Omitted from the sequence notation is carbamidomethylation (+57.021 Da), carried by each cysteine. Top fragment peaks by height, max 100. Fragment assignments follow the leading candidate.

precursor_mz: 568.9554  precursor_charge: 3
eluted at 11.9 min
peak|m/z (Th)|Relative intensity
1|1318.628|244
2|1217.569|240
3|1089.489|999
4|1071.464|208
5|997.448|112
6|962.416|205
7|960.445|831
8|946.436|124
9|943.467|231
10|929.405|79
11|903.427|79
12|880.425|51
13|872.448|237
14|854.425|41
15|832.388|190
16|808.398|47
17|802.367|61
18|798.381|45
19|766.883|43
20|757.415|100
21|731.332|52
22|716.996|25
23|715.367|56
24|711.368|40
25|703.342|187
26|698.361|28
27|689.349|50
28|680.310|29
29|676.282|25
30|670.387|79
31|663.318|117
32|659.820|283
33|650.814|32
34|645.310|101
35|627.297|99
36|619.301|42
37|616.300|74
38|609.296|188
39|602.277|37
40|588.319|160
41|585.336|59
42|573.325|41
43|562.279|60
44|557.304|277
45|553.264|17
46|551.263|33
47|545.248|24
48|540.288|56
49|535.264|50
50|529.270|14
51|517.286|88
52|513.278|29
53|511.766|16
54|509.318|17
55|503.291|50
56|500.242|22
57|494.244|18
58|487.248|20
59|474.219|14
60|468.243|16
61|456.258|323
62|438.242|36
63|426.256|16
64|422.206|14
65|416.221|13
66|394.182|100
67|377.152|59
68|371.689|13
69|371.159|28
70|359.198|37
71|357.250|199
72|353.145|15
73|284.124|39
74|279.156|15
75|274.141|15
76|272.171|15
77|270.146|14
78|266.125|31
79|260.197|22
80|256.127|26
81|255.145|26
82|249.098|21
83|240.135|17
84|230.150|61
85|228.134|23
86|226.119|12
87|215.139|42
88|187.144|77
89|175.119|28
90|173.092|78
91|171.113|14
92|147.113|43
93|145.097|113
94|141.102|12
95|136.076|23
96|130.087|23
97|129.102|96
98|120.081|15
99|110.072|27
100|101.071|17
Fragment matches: 147.113 = y1; 260.197 = y2; 357.250 = y3; 517.286 = y4; 588.319 = y5; 703.342 = y6; 832.388 = y7; 903.427 = y8; 960.445 = y9; 1089.489 = y10; 545.248 = y10 2+; 609.296 = y11 2+; 1318.628 = y12; 659.820 = y12 2+; 766.883 = y14 2+; 173.092 = b2; 274.141 = b3; 129.102 = y1-H2O; 130.087 = y1-NH3; 650.814 = y12-H2O 2+; 256.127 = b3-H2O; 145.097 = a2; 187.144 = int. TI-CO; 215.139 = int. TI; 230.150 = int. TK
Putative peptide: TATITKEGAEDACPLK
Confidence: confident
Other candidates: none found
PTMs: only the fixed ones
Precursor mass error: +2.6 ppm
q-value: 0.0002
Observed mass: 1703.844 Da
Stretches of unproven order: T1-A2

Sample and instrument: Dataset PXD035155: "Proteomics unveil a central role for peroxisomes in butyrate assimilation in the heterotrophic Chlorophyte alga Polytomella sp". The sample originates from Polytomella sp. SAG 198.80. Conditions of this sample: strain: SAG 198.80; material: cells; medium: HBP medium with butyrate (1 gC/L); time: exponential growth phase. Digestion: trypsin. Note that the instrument was Q Exactive HF.